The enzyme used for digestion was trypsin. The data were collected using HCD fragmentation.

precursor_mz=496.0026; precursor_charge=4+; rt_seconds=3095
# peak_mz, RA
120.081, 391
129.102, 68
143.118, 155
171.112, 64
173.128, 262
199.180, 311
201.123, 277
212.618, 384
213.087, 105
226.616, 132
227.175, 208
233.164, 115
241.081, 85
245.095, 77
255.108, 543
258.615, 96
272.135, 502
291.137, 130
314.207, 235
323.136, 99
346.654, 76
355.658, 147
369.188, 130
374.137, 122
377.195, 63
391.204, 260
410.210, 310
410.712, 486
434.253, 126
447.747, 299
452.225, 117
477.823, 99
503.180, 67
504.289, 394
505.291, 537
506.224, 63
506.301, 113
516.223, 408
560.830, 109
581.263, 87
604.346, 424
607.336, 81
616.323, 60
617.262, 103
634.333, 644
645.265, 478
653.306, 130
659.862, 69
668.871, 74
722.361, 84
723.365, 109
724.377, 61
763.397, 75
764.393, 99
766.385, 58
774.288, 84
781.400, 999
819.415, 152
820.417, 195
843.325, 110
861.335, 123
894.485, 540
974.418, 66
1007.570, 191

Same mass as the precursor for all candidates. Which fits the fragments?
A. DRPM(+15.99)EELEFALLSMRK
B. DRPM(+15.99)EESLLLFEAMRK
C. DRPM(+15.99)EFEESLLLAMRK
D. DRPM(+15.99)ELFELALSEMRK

Best fit: B

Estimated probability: 0.99
Ions assigned: 120.081 imm(F), 129.102 y1-H2O, 173.128 internal-SL-CO, 199.180 internal-LL-CO, 201.123 internal-SL, 227.175 internal-LL, 245.095 internal-PM(+15.99), 255.108 b2-NH3, 258.615 b4^2, 272.135 b2, 314.207 internal-SLL, 323.136 b5^2, 369.188 b3, 374.137 internal-PM(+15.99)E, 391.204 y6^2, 434.253 y3, 447.747 y7^2, 452.225 b4-CH4SO, 503.180 internal-PM(+15.99)EE, 504.289 y8^2, 505.291 y4, 516.223 b4, 560.830 y9^2, 581.263 b5-CH4SO, 604.346 y10^2, 616.323 y5-H2O, 634.333 y5, 645.265 b5, 659.862 y11-H2O^2, 668.871 y11^2, 724.377 y12-H2O^2, 763.397 y6-H2O, 781.400 y6, 843.325 b7-H2O, 861.335 b7, 894.485 y7, 974.418 b8, 1007.570 y8